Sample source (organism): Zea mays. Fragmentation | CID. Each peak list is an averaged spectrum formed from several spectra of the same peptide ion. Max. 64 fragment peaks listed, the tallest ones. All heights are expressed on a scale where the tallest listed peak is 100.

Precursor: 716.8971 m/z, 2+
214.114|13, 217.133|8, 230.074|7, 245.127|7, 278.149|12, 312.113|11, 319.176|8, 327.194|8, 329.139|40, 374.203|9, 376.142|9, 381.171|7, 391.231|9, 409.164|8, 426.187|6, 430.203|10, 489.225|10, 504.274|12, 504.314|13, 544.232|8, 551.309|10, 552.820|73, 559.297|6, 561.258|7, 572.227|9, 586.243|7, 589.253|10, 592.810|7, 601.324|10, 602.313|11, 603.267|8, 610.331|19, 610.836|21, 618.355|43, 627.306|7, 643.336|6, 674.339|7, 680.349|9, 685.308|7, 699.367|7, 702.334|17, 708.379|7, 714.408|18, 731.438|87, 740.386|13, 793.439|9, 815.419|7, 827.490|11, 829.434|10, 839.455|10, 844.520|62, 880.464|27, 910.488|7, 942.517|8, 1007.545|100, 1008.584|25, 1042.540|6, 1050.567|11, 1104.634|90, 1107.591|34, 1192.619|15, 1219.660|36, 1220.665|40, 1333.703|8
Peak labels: 1104.634 = y9; 731.438 = y6; 552.820 = y9^2; 844.520 = y7; 618.355 = y5; 329.139 = b3; 1220.665 = y10 M+1; 1219.660 = y10; 610.836 = y10^2 M+1; 610.331 = y10^2; 714.408 = y6-17; 702.334 = b6; 214.114 = b2; 504.314 = y4; 278.149 = y2; 504.274 = internal YLLN; 827.490 = y7-17; 312.113 = b3-17; 601.324 = y5-17; 589.253 = b5; 489.225 = internal DPYL; 572.227 = b5-17; 376.142 = internal DPY; 391.231 = y3; 374.203 = y3-17; 409.164 = b4-17; 1333.703 = y11; 217.133 = internal LM-28; 685.308 = b6-17; 674.339 = a6; 815.419 = b7; 561.258 = a5; 230.074 = internal ND; 245.127 = internal LM; 708.379 = precursor-17^2; 426.187 = b4; 1042.540 = b9
Peptide: VNDPYLLNLLMK (confident)
Formula: C66H109N15O18S
Stretches of unproven order: M11-K12